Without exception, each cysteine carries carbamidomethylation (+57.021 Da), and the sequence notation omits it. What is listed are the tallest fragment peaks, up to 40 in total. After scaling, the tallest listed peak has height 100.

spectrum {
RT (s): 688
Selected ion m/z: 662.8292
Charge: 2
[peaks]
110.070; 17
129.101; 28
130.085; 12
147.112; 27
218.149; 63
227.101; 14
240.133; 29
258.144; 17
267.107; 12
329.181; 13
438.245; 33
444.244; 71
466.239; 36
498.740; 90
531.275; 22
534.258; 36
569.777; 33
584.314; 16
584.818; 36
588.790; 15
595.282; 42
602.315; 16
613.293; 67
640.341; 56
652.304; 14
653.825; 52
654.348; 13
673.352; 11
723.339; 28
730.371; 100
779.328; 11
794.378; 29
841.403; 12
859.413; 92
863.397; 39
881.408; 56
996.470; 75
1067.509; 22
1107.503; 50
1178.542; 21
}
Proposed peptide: VSAAHEGAASPEAK 0.99
Mods: none
Error: +1.5 ppm
Matched intensity: 90%
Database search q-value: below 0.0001
Protein's organism: Toxoplasma gondii
Labelled peaks: 110.07 (H immonium), 129.10 (y1-H2O), 130.09 (y1-NH3), 147.11 (y1), 218.15 (y2), 227.10 (int(PE)), 240.13 (b3-H2O), 258.14 (b3), 267.11 (int(HE)), 329.18 (b4), 438.25 (a5), 444.24 (y4), 466.24 (b5), 498.74 (y10^2), 531.28 (y5), 534.26 (y11^2), 569.78 (y12^2), 595.28 (b6), 602.32 (y6), 613.29 (y13^2), 652.30 (b7), 653.83 (precursor-H2O^2), 673.35 (y7), 723.34 (b8), 730.37 (y8), 794.38 (b9), 841.40 (y9-H2O), 859.41 (y9), 863.40 (b10-H2O), 881.41 (b10), 996.47 (y10), 1067.51 (y11), 1107.50 (b12), 1178.54 (b13)

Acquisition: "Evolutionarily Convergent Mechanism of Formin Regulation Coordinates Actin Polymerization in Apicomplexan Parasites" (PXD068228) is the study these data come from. Sampled organism(s): Toxoplasma gondii ME49. Conditions of this sample: strain: ME49; extract: in-gel tryptic digest. The peptides come from proteins digested with trypsin. The measurements were made on Orbitrap Eclipse.